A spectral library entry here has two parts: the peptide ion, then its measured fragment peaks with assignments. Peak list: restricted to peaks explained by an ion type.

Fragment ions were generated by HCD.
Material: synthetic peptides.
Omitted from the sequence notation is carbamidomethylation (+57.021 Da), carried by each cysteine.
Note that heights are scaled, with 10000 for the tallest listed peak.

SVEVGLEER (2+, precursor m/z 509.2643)
143.12 / 235 (int GL-CO)
158.09 / 136 (y1-NH3)
159.11 / 10000 (a2)
171.11 / 175 (int GL)
175.12 / 861 (y1)
187.11 / 4641 (b2)
201.12 / 878 (int VE-CO)
211.11 / 234 (int VE-H2O)
229.12 / 478 (int VE)
286.14 / 128 (int EVG)
287.14 / 128 (y2-NH3)
288.16 / 100 (a3)
298.14 / 142 (b3-H2O)
300.16 / 113 (int GLE)
302.16 / 106 (y5²⁺)
304.16 / 1423 (y2)
316.15 / 2296 (b3)
415.19 / 174 (y3-H2O)
416.18 / 125 (y3-NH3)
433.20 / 1458 (y3)
546.29 / 656 (y4)
585.30 / 120 (y5-H2O)
586.28 / 202 (y5-NH3)
603.31 / 7061 (y5)
702.38 / 4604 (y6)
813.41 / 1108 (y7-H2O)
831.42 / 7827 (y7)
Est. probability: 99%